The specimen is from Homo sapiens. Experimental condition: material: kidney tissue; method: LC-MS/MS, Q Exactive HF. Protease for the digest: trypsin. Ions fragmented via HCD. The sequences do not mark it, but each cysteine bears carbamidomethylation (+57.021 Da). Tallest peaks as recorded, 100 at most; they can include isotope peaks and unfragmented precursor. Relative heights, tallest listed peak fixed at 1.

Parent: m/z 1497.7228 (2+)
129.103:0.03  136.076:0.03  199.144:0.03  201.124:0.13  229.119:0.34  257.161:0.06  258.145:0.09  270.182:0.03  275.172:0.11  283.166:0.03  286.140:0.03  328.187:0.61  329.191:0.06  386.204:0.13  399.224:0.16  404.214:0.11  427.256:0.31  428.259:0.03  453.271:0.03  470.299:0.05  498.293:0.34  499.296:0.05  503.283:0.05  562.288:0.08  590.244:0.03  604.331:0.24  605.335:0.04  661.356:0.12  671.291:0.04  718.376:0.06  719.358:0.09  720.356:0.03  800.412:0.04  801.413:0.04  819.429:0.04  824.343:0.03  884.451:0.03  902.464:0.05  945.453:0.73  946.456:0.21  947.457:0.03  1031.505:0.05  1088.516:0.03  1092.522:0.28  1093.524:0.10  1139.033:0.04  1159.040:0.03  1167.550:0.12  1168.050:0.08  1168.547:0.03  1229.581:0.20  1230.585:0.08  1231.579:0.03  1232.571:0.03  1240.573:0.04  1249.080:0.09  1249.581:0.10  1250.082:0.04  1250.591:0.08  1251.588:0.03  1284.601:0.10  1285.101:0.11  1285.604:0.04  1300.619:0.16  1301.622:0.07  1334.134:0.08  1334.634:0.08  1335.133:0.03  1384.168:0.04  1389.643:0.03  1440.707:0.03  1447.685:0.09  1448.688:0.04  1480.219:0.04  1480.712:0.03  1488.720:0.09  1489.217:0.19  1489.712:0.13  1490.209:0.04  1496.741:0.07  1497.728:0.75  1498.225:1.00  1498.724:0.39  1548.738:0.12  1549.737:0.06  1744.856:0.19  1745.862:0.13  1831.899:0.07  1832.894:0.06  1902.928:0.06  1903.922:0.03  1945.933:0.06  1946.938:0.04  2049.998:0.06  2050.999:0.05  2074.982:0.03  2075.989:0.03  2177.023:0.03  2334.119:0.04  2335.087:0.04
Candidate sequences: {"DLVVAYGTTENSPVTFAHFPEDTVEQK": "99%"}
Calculated monoisotopic mass: 2993.4294 Da | Bonds covered: 22 of 26 | Source protein: Medium-chain acyl-CoA ligase ACSF2, mitochondrial (ACSF2, Q96CM8) | Observed mass: 2993.431 Da
Marked peaks: {"1498.225": "precursor++ isotope", "1497.728": "precursor++", "945.453": "y(8)", "328.187": "b(3)", "1498.724": "precursor++ 2nd isotope", "498.293": "b(5)", "229.119": "b(2)", "427.256": "b(4)", "1092.522": "y(9)", "604.331": "y(5)", "946.456": "y(8) isotope", "1229.581": "y(10)", "1744.856": "y(15)", "1489.217": "precursor-NH3++", "1300.619": "y(11)", "386.204": "y(3)-H2O", "1489.712": "precursor-NH3++ isotope", "201.124": "a(2)", "1745.862": "y(15) isotope", "661.356": "b(6)", "1548.738": "y(13)", "1167.550": "y(21)++", "404.214": "y(3)", "1285.101": "y(23)++ isotope", "275.172": "y(2)", "1284.601": "y(23)++", "1093.524": "y(9) isotope", "1249.581": "y(22)++ isotope", "258.145": "y(2)-NH3", "1249.080": "y(22)++", "719.358": "y(6)", "1447.685": "y(12)", "1488.720": "precursor-H2O++", "1168.050": "y(21)++ isotope", "1250.591": "y(22)++ 3rd isotope", "1334.634": "y(24)++ isotope", "1334.134": "y(24)++", "1230.585": "y(10) isotope", "1301.622": "y(11) isotope", "1831.899": "y(16)", "1902.928": "b(18)", "2049.998": "b(19)", "1945.933": "y(17)", "329.191": "b(3) isotope", "1549.737": "y(13) isotope", "718.376": "b(7)", "257.161": "y(2)-H2O", "1832.894": "y(16) isotope", "470.299": "a(5)", "503.283": "y(4)", "902.464": "b(9)-H2O", "2050.999": "b(19) isotope", "1031.505": "b(10)-H2O", "499.296": "b(5) isotope", "819.429": "b(8)", "1946.938": "y(17) isotope", "1448.688": "y(12) isotope", "1139.033": "y(20)++", "1285.604": "y(23)++ 2nd isotope", "671.291": "internal PEDTVE", "1490.209": "precursor-NH3++ 2nd isotope", "605.335": "y(5) isotope", "1250.082": "y(22)++ 2nd isotope", "1240.573": "y(22)-NH3++", "1168.547": "y(21)++ 2nd isotope", "1088.516": "y(19)++", "720.356": "y(6) isotope", "1903.922": "b(18) isotope", "428.259": "b(4) isotope", "136.076": "imm(Y)", "1231.579": "y(10) 2nd isotope", "1335.133": "y(24)++ 2nd isotope", "2075.989": "y(18) isotope", "2074.982": "y(18)", "947.457": "y(8) 2nd isotope", "199.144": "internal VV", "1159.040": "y(21)-NH3++", "129.103": "y(1)-H2O", "270.182": "internal VVA"}